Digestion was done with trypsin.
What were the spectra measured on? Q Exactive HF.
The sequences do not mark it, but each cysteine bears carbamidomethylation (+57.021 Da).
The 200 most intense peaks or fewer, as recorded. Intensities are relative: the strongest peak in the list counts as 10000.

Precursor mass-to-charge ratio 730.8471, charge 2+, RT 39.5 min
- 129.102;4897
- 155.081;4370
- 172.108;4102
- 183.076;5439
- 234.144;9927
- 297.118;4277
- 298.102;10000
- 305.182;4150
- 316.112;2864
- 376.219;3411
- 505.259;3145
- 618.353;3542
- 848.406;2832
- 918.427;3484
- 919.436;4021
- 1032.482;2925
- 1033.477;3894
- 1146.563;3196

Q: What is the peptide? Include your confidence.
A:
1. QADLNAN[+0.9840]DIEAASK (95%)

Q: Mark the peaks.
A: 129.102 = y1-H2O; 172.108 = a2; 183.076 = b2-NH3; 234.144 = y2; 297.118 = b3-H2O; 298.102 = b3-NH3; 305.182 = y3; 376.219 = y4; 505.259 = y5; 618.353 = y6; 848.406 = y8; 919.436 = y9; 1033.477 = y10; 1146.563 = y11

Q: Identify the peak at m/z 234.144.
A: The ion y2 accounts for m/z 234.144: the last 2 residues (SK), charge 1+.

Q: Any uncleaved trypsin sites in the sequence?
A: Zero.